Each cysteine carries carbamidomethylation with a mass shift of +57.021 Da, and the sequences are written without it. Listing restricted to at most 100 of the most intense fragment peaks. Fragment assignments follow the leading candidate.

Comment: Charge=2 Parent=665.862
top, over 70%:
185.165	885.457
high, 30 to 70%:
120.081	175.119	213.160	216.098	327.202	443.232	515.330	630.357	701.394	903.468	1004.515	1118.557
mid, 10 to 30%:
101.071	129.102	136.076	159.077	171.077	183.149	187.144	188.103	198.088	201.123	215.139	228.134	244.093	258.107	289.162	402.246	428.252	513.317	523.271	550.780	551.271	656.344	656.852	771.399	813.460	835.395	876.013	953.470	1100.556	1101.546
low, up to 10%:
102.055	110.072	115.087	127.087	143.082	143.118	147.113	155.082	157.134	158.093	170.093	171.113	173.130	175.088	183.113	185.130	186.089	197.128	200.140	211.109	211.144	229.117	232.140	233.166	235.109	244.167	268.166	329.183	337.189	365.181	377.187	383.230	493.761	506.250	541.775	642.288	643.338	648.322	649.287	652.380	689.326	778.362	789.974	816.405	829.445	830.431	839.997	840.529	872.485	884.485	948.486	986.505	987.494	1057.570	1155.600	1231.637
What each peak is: [(175.12, "y1"), (289.16, "y2"), (402.25, "y3"), (515.33, "y4"), (630.36, "y5"), (701.39, "y6"), (903.47, "y7"), (1004.52, "y8"), (1118.56, "y9"), (1231.64, "y10"), (213.16, "b2"), (327.20, "b3"), (428.25, "b4"), (158.09, "y1-NH3"), (885.46, "y7-H2O"), (443.23, "y7-H2O++"), (986.51, "y8-H2O"), (987.49, "y8-NH3"), (493.76, "y8-H2O++"), (1100.56, "y9-H2O"), (550.78, "y9-H2O++"), (551.27, "y9-NH3++"), (185.17, "a2"), (656.85, "parent-H2O++"), (188.10, "internal-NT-CO"), (198.09, "internal-NT-H2O"), (200.14, "internal-LN-CO"), (201.12, "internal-DI-CO"), (216.10, "internal-NT"), (228.13, "internal-LN"), (229.12, "internal-DI"), (329.18, "internal-LNT")]
Ranked matches:
- VLNTW[Oxidation]ADILNR (prob. 45%)
- VINTW[Oxidation]ADIINR (prob. 45%)
Neutral mass: 1329.709 Da

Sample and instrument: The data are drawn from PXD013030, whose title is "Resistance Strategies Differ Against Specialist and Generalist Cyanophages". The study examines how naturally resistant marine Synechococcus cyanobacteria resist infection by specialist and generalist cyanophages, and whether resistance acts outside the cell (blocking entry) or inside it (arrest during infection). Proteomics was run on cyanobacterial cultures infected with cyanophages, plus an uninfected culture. Sample conditions: organism: Synechococcus; treatment: cyanophage infection. Digestion was done with trypsin. Setup: Q Exactive, HCD.